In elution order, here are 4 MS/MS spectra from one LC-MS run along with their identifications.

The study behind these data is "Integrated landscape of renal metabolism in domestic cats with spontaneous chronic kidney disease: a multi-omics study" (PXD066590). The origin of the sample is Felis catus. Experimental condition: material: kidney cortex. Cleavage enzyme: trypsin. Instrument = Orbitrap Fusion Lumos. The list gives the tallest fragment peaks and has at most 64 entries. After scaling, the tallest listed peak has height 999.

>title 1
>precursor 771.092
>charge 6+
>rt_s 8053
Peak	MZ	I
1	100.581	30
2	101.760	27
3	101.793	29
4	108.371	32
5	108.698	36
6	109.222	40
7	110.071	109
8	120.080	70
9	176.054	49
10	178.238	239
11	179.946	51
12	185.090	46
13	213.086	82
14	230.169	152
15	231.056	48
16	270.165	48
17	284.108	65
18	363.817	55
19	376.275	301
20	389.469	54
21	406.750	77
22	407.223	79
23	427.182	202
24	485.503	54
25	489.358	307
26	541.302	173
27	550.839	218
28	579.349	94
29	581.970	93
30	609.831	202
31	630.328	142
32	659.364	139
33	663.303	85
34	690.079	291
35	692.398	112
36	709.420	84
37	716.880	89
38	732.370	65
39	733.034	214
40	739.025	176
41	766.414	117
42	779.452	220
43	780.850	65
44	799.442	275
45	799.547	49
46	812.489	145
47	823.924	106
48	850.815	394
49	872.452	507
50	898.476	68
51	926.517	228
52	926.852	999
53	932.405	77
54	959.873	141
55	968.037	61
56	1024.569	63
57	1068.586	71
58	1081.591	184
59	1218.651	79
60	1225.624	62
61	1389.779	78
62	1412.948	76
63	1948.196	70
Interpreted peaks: 376.275 (y1), 489.358 (y2), 812.489 (y4), 406.750 (y4²⁺), 1024.569 (y6), 1081.591 (y7), 541.302 (y7²⁺), 1218.651 (y8), 609.831 (y8²⁺), 659.364 (y9²⁺), 716.880 (y10²⁺), 766.414 (y11²⁺), 823.924 (y12²⁺), 872.452 (y13²⁺), 581.970 (y13³⁺), 630.328 (b4), 550.839 (b6²⁺), 579.349 (b7²⁺), 692.398 (b9²⁺), 799.442 (b11²⁺), 690.079 (b13³⁺), 779.452 (b16³⁺), 850.815 (b18³⁺), 1389.779 (b20²⁺), 926.852 (b20³⁺), 959.873 (b21³⁺), 185.090 (int. PD-CO), 213.086 (int. PD), 427.182 (int. DVPD), 663.303 (int. PDVDVH), 110.071 (Imm-H), 230.169 (cleaved tag)
Shortlist:
  (tmt)-VEGDLK(tmt)GPEVDIK(tmt)GPNVDIDVPDVDVHGPDWHLK(tmt) as its M+1 isotope: secure, 99%
Molecular formula: C197[13C]16H335N47[15N]4O62
Stretches of unproven order: V1-D4, L5-K6, P8-E9, V10-D11, I12-K13, G14-N16, V17-D18, I19-D20, P29-D30, W31-H32

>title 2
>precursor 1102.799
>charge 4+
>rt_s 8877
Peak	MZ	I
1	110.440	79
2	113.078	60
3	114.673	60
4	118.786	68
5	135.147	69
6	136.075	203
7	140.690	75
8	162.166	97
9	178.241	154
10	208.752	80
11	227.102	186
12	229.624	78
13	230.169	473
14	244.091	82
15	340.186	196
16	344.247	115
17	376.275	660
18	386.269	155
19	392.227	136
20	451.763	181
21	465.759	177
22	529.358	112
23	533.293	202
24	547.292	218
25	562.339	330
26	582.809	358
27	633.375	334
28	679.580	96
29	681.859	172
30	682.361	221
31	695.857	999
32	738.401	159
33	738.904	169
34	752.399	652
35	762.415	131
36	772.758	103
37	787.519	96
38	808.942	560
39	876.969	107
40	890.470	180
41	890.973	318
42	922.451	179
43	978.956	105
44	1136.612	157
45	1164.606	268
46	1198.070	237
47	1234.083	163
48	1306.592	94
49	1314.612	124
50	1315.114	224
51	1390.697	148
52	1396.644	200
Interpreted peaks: 376.275 (y1), 562.339 (y3), 633.375 (y4), 762.415 (y5), 922.451 (y6), 1314.612 (y18²⁺), 386.269 (b1), 392.227 (b4²⁺), 465.759 (b5²⁺), 547.292 (b6²⁺), 1164.606 (b7), 582.809 (b7²⁺), 1390.697 (b9), 695.857 (b9²⁺), 752.399 (b10²⁺), 808.942 (b11²⁺), 890.470 (b12²⁺), 1136.612 (a7), 227.102 (int. PE), 340.186 (int. PEL), 136.075 (Imm-Y), 230.169 (cleaved tag), 890.973 (b12²⁺+i), 1315.114 (y18²⁺+i)
Shortlist:
  (tmt)-RHPYFYAPELLYYAEEYK(tmt)GVFTEC(cam)C(cam)EAADK(tmt) as its M+1 isotope: probable, 90%
Molecular formula: C195[13C]12H299N42[15N]3O57S2
Stretches of unproven order: H2-Y4, P8-E9, Y13-C24, A28-D29

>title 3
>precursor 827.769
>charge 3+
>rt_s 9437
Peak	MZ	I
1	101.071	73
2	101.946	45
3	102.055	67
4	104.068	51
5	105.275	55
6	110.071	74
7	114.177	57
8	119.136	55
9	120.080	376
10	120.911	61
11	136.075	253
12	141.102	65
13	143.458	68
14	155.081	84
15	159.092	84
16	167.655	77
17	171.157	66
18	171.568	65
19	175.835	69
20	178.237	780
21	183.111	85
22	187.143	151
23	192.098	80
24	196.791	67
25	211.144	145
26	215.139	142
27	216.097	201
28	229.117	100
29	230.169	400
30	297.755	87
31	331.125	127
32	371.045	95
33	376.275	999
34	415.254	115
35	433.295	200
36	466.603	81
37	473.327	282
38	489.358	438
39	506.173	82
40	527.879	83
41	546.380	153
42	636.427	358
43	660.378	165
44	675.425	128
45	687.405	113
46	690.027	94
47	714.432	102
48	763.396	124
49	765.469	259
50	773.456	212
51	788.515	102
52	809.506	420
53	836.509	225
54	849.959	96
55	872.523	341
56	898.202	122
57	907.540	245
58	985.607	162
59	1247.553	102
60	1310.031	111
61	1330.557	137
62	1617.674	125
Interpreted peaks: 376.275 (y1), 489.358 (y2), 636.427 (y3), 765.469 (y4), 836.509 (y5), 907.540 (y6), 216.097 (b2), 331.125 (b3), 1247.553 (b13), 1330.557 (b14-H2O), 101.071 (Imm-Q), 102.055 (Imm-E), 120.080 (Imm-F), 230.169 (cleaved tag)
Shortlist:
  SQDAEVGDGTTSVTLLAAEFLK(tmt): probable, 90%
Molecular formula: C105[13C]4H178N25[15N]O39
Stretches of unproven order: S1-Q2, A4-V13, T14-L16

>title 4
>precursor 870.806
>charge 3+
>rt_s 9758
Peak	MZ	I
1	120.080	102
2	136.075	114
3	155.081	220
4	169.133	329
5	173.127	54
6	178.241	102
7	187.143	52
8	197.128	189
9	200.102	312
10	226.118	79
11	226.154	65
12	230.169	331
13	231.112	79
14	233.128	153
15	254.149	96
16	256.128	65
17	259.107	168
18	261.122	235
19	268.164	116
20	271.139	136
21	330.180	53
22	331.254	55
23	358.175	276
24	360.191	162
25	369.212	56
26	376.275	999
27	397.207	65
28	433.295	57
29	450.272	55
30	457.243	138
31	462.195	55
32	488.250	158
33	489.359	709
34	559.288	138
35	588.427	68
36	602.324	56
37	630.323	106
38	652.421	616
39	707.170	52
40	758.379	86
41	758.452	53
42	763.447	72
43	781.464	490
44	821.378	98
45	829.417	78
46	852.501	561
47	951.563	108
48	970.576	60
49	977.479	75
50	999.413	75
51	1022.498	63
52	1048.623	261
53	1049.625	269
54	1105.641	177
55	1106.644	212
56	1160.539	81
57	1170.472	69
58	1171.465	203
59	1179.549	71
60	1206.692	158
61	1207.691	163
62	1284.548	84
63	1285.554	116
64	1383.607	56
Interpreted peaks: 376.275 (y1), 489.359 (y2), 652.421 (y3), 781.464 (y4), 852.501 (y5), 951.563 (y6), 1048.623 (y7), 1105.641 (y8), 1206.692 (y9), 200.102 (b3), 271.139 (b4), 630.323 (b7), 758.379 (b8), 829.417 (b9), 763.447 (y4-H2O), 1160.539 (b12-H2O), 602.324 (a7), 155.081 (int. GP), 169.133 (int. PV-CO), 197.128 (int. PV), 233.128 (int. PY-CO), 254.149 (int. GPV), 256.128 (int. TGP), 261.122 (int. PY), 268.164 (int. PVA), 360.191 (int. PYV), 369.212 (int. LTGP), 397.207 (int. PVAE), 462.195 (int. QAFD), 488.250 (int. PYVQ), 559.288 (int. PYVQA), 120.080 (Imm-F), 136.075 (Imm-Y), 230.169 (cleaved tag), 1049.625 (y7+i), 1106.644 (y8+i), 1207.691 (y9+i)
Shortlist:
  AGAAPYVQAFDSLLTGPVAEYLK(tmt): secure, 99%
Molecular formula: C119[13C]4H189N26[15N]O35
Stretches of unproven order: A1-A3, P5-V7, F10-L14